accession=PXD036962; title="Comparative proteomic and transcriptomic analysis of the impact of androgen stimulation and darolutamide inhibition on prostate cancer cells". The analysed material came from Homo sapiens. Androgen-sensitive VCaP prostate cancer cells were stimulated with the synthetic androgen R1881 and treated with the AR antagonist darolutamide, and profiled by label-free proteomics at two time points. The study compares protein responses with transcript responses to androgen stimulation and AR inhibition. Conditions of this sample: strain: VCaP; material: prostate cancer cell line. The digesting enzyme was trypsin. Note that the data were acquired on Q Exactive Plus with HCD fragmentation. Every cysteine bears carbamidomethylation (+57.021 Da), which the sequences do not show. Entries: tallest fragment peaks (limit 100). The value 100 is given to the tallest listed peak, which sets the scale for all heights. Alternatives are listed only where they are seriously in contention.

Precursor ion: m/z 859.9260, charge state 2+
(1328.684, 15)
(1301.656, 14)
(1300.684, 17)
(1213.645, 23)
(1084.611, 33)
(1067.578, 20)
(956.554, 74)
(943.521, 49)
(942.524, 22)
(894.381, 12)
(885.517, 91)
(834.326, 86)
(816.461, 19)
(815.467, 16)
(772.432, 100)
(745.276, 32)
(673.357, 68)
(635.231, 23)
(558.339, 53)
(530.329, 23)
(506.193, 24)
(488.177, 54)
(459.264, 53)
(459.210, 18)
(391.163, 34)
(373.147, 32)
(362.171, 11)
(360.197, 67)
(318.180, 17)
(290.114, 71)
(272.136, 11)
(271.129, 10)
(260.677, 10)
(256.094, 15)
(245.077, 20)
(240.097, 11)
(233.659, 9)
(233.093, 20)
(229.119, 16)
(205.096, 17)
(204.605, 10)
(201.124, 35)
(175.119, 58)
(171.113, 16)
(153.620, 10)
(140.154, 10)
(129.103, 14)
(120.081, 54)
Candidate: [Formyl]-GFGTDEQAIVDVVANR
Confidence in the match: fairly confident
Chemical formula: C73H115N21O27
Calculated mass: 1717.8271 Da
Mass error: +6.0 ppm
Share of listed intensity explained: 76%
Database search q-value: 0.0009
Protein's organism: Homo sapiens
Order not shown by the fragments: G1-F2, A14-N15
Assigned peaks:
| m/z | ion |
|---|---|
| 772.432 | y7 |
| 885.517 | y8 |
| 834.326 | b8 |
| 956.554 | y9 |
| 290.114 | b3 |
| 673.357 | y6 |
| 360.197 | y3 |
| 175.119 | y1 |
| 120.081 | imm F |
| 488.177 | b5-18 |
| 459.264 | y4 |
| 558.339 | y5 |
| 391.163 | b4 |
| 1084.611 | y10 |
| 745.276 | b7-18 |
| 373.147 | b4-18 |
| 506.193 | b5 |
| 1213.645 | y11 |
| 635.231 | b6 |
| 245.077 | internal DE |
| 233.093 | b2 |
| 1067.578 | y10-17 |
| 205.096 | a2 |
| 171.113 | internal VA |
| 1328.684 | y12 |
| 272.136 | y2-17 |